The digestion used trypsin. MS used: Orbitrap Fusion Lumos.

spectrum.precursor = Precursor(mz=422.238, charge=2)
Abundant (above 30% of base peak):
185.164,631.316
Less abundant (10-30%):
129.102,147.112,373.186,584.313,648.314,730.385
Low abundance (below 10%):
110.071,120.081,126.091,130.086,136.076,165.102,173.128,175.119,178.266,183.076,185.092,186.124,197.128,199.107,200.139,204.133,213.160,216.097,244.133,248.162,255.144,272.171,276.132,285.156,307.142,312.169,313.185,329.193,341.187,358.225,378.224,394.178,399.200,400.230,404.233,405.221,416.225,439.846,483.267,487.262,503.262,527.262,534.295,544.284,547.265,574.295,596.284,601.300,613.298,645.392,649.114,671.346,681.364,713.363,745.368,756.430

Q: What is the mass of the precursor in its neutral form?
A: With 1.00728 as the proton mass, (m/z − 1.00728) × 2 = 842.461 Da.

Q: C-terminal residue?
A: Arginine (R).

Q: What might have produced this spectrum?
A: LVSQSGPR 0.99

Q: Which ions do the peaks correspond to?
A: 631.32 = y6; 185.16 = a2; 730.39 = y7; 416.23 = y4; 175.12 = y1; 399.20 = y4-NH3; 213.16 = b2; 544.28 = y5; 255.14 = y2-NH3; 527.26 = y5-NH3; 272.17 = y2; 216.10 = internal SQ; 329.19 = y3; 312.17 = y3-NH3; 713.36 = y7-NH3

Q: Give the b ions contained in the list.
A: b2.

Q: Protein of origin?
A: aconitate hydratase (g.43135, A0A1B6FJ31, Cuerna arida), residues 497 to 504; it is shared, with other genes numbering 1.